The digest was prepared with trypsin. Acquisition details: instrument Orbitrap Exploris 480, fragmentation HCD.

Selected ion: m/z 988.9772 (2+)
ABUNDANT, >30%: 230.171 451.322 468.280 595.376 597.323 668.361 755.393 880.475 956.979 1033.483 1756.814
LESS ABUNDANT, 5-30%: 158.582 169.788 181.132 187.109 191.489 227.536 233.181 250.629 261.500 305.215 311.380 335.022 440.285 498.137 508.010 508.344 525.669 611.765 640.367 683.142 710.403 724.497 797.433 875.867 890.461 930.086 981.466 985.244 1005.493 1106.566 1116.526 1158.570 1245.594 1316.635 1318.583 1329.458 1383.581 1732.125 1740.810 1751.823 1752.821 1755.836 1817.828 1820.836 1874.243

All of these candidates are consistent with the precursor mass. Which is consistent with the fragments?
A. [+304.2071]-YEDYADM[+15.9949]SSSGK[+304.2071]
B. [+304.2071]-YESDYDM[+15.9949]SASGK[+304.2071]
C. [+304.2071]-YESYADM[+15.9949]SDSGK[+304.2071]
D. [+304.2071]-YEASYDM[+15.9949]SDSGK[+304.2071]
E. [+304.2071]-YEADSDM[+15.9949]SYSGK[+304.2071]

Final answer: D, [+304.2071]-YEASYDM[+15.9949]SDSGK[+304.2071]. b and y ions matched to peaks: 5 for A, 5 for B, 8 for C, 10 for D and 6 for E.

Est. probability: 99%
Peak annotations:
ion	m/z
intact tag	305.215
a1	440.285
y1	451.322
b1	468.280
y2	508.344
y3	595.376
b2	597.323
a3	640.367
b3	668.361
y4	710.403
b4	755.393
y5	797.433
y6-CH4SO	880.475
parent-CH4SO²⁺	956.979
a6	1005.493
b6	1033.483
b7-CH4SO	1116.526
y8-CH4SO	1158.570
y9-CH4SO	1245.594
y10-CH4SO	1316.635
b9-CH4SO	1318.583